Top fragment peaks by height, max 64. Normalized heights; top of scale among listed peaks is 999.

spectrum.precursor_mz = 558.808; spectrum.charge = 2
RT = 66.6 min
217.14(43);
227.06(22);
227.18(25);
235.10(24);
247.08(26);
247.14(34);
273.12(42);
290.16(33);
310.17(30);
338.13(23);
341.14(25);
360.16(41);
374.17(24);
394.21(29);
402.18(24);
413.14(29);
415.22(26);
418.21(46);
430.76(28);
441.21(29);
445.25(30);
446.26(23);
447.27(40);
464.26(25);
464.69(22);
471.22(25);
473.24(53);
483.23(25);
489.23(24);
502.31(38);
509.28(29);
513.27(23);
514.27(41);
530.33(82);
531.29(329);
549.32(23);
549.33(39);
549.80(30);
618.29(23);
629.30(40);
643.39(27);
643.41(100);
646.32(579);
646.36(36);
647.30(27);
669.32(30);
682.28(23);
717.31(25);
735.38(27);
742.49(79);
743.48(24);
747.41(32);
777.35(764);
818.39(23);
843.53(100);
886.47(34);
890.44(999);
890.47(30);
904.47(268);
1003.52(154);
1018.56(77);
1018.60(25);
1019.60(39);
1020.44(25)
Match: LLLMDLQDR 99%
Modified residues: none; Molecular formula: C48H85N13O15S; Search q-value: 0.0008; Protein: NADP-dependent malic enzyme (ME1, P48163); Organism: Homo sapiens; Precursor neutral mass: 1115.601 Da; Specificity: one end was not made by the enzyme; Order not shown by the fragments: Q7-R9
What each peak is: b2 227.18 | int MD 247.08 | y2-NH3 273.12 | y3 418.21 | y4-H2O 513.27 | y4-NH3 514.27 | y4 531.29 | parent-H2O++ 549.80 | y5-NH3 629.30 | y5 646.32 | y6 777.35 | y7 890.44 | y8 1003.52

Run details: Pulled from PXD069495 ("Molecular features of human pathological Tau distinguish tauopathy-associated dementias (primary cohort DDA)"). Sample organism: Homo sapiens. Proteins were digested with trypsin. Recorded on timsTOF Pro.